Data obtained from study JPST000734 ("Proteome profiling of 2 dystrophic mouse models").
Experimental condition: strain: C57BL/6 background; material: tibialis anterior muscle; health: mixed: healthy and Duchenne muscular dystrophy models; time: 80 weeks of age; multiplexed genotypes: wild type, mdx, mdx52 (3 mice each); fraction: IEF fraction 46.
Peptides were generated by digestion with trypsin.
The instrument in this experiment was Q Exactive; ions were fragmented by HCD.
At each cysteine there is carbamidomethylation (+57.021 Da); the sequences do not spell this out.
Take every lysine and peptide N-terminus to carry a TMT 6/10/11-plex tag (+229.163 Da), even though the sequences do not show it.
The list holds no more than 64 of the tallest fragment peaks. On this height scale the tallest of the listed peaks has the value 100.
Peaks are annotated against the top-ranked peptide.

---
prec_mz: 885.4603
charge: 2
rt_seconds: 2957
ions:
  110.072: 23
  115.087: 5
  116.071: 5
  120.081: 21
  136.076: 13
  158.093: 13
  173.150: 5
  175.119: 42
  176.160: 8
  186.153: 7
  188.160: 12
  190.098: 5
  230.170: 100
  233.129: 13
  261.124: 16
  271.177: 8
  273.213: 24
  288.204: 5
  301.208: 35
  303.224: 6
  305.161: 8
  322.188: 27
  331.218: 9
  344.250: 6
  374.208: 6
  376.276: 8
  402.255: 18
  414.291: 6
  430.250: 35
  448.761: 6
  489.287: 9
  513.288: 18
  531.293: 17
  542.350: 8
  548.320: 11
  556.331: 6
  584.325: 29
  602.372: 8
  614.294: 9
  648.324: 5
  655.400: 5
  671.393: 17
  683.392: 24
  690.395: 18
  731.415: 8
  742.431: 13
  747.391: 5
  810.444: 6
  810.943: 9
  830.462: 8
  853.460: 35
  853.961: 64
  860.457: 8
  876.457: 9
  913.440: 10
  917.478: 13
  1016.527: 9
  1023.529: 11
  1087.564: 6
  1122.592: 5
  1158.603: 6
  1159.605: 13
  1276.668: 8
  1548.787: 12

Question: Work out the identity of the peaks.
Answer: immonium F = 120.081; immonium Y = 136.076; y1-NH3 = 158.093; y1 = 175.119; intact tag = 230.170; y2-NH3 = 271.177; a1 = 273.213; y2 = 288.204; b1 = 301.208; int PYL = 374.208; a2 = 402.255; b2 = 430.250; b3-CH4SO = 513.288; y4-NH3 = 531.293; y4 = 548.320; b4-CH4SO = 584.325; b4 = 648.324; b5-CH4SO = 683.392; y6 = 690.395; b5 = 747.391; b6-CH4SO = 830.462; precursor-CH4SO²⁺ = 853.460; precursor-CH4SO²⁺+i = 853.961; y8 = 876.457; b8-CH4SO = 1016.527; y9 = 1023.529; b9-CH4SO = 1087.564; y10 = 1122.592; b10-CH4SO = 1158.603; y12-CH4SO = 1276.668

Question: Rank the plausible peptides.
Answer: AEM[Oxidation]AVFGEAAPYLR [99%]